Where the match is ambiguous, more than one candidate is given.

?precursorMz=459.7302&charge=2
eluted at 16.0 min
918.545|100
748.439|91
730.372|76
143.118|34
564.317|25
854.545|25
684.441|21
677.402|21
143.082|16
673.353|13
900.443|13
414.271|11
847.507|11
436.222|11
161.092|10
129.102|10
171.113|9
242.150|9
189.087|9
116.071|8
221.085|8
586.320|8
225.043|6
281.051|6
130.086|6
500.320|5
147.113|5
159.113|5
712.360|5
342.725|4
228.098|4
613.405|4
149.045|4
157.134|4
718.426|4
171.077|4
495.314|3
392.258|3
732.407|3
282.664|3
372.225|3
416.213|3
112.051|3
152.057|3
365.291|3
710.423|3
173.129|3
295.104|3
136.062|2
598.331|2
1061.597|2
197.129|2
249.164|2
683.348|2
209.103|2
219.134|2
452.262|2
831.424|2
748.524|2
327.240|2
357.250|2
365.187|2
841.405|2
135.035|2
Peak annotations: y1-H2O at 129.102, y1-NH3 at 130.086, y1 at 147.113, a2 at 161.092, b2-H2O at 171.077, b2 at 189.087, b3-H2O at 228.098, y3 at 357.250, y4 at 414.271, y9^2+ at 416.213, y6 at 586.320, y7 at 673.353, y8-H2O at 712.360, y8 at 730.372, y9 at 831.424
Peptide: STGSGDGPIK
Assignment confidence: confident, 99%
Mods: none; Formula: C37H63N11O16; Calculated monoisotopic mass: 917.4454 Da; Bond coverage: 7 of 9; From protein: Calmegin (CLGN, O14967); Protein's organism: Homo sapiens; Order not fixed by the main ion series: G5-D6, P8-I9

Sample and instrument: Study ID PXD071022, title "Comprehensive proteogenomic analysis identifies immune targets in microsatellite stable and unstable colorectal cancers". The material is from Homo sapiens. Conditions of this sample: material: primary tumor tissue (colon); clinical group: gastrointestinal stromal tumor; extract: HLA class I peptides (W6/32 immunoprecipitation). No protease step here; the peptides were measured undigested. Tandem mass spectra were obtained on Orbitrap Ascend.